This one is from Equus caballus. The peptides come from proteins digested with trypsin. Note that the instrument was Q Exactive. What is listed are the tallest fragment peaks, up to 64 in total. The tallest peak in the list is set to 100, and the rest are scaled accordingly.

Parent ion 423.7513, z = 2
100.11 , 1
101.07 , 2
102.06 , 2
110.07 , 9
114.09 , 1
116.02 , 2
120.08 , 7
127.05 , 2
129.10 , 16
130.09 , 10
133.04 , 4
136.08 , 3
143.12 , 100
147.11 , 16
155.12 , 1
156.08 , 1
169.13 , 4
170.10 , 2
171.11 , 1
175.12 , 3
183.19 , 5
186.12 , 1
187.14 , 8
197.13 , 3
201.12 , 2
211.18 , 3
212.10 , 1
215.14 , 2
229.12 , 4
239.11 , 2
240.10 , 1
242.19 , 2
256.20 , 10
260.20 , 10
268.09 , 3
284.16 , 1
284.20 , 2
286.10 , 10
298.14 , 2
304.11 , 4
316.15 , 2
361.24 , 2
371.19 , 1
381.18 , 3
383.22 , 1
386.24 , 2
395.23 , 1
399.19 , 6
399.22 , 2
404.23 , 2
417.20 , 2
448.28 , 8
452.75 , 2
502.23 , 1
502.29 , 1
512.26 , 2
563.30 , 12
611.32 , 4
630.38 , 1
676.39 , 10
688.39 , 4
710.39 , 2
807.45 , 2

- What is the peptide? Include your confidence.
  #1 [Carbamidomethyl]-ILDSTLK | 90%

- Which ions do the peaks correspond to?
  y1-H2O (129.10), y1-NH3 (130.09), a1 (143.12), y1 (147.11), b1 (171.11), internal-TL-CO (187.14), internal-TL-H2O (197.13), internal-LD-CO (201.12), internal-TL (215.14), internal-LD (229.12), y2-H2O (242.19), a2 (256.20), y2 (260.20), b2 (284.20), internal-DST-H2O (286.10), internal-LDS-H2O (298.14), internal-DST (304.11), internal-LDS (316.15), y3 (361.24), b3 (399.22), internal-LDST (417.20), y4 (448.28), y5 (563.30), y6 (676.39)